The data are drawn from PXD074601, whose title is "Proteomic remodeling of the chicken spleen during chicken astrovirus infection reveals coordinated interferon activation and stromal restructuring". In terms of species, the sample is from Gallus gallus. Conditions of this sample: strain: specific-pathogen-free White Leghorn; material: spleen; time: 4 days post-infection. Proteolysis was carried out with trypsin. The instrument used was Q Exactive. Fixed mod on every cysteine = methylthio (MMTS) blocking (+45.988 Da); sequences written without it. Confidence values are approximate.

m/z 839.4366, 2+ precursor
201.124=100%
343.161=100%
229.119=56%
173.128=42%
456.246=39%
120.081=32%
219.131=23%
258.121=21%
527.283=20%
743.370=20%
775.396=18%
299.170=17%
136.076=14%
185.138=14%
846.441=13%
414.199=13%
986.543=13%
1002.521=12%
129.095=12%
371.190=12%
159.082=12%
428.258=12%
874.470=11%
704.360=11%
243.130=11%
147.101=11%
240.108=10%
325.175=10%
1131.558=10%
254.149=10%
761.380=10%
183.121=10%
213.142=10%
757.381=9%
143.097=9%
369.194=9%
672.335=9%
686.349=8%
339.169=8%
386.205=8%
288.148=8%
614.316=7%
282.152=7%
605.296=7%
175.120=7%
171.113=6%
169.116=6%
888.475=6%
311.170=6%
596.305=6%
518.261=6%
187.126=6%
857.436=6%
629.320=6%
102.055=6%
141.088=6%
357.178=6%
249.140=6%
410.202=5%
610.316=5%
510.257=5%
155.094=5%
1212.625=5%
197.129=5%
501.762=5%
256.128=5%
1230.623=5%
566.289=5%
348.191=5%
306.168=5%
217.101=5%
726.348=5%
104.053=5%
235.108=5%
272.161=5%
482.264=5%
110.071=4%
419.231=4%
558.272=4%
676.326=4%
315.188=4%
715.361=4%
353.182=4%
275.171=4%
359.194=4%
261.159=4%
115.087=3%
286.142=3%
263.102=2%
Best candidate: DINLASFIEQVAASLS
ID confidence: 0.98
Alternative assignments: none in contention
PTMs: none
Formula: C74H120N18O26
Mass error: -2.1 ppm
Bond coverage: 11 of 15
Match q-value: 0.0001
Precursor neutral mass: 1676.859 Da
Order taken from the database: D1-I2, E9-Q10, L15-S16
Identified fragments: y2 at 219.131 | y3 at 306.168 | b2 at 229.119 | b3 at 343.161 | b4 at 456.246 | b5 at 527.283 | b6 at 614.316 | b7 at 761.380 | b8 at 874.470 | b10 at 1131.558 | b11 at 1230.623 | y4-18 at 359.194 | b5-17 at 510.257 | b6-18 at 596.305 | b7-18 at 743.370 | b8-17 at 857.436 | b11-18 at 1212.625 | a2 at 201.124 | internal-VA at 171.113 | internal-SF at 235.108 | internal-LAS-18 at 254.149 | internal-FI at 261.159 | internal-LAS at 272.161 | internal-NLA at 299.170 | internal-EQV-18 at 339.169 | internal-SFI at 348.191 | internal-IEQ-18 at 353.182 | internal-EQV at 357.178 | internal-IEQ at 371.190 | internal-NLAS at 386.205 | internal-LASF at 419.231 | internal-FIEQ at 518.261 | imm E at 102.055 | imm F at 120.081